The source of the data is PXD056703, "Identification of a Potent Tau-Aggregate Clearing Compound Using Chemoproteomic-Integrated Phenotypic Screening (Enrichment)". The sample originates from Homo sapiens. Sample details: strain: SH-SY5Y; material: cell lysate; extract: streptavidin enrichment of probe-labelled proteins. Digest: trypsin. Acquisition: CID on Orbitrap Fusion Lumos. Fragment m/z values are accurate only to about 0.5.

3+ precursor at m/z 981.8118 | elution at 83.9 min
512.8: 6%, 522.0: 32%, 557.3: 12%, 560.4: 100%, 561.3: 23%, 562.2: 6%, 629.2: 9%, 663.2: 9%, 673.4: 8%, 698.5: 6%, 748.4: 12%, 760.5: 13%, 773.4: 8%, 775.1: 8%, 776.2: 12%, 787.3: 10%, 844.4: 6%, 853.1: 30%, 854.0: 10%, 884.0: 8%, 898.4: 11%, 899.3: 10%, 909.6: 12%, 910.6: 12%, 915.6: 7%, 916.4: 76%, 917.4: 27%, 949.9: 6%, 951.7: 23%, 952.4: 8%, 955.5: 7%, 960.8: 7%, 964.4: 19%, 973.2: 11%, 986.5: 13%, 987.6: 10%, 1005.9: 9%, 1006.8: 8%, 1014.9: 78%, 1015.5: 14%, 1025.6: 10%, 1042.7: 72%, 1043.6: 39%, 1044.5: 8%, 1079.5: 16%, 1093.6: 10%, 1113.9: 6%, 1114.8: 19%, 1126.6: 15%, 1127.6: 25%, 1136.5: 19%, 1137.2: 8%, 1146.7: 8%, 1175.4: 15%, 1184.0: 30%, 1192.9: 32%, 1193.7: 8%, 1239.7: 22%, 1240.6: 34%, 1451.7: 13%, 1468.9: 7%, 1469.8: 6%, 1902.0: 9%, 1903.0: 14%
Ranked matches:
  QGAESDQAEPIIC[+57.0215]SSGAEAPANSLPSK[+229.1629] - 0.90
Monoisotopic mass: 2942.4130 Da
Precursor mass error: +0.2 ppm
Intensity explained: 65%
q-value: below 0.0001
Protein's organism: Homo sapiens
Precursor neutral mass: 2942.414 Da
Labelled peaks: y3 560.4; y4 673.4; y5 760.5; y8 1042.7; y8++ 522.0; y9 1113.9; y9++ 557.3; y15++ 853.1; y16++ 909.6; y18++ 1014.9; y19++ 1079.5; y20++ 1114.8; b9 916.4; b11 1126.6; b12 1239.7; b19++ 951.7; b23++ 1136.5; b24++ 1192.9; b25++ 1240.6; y8-NH3 1025.6; b9-H2O 898.4; b8 or b15++ 787.3; y3 M+1 561.3; b9 M+1 917.4; y8 M+1 1043.6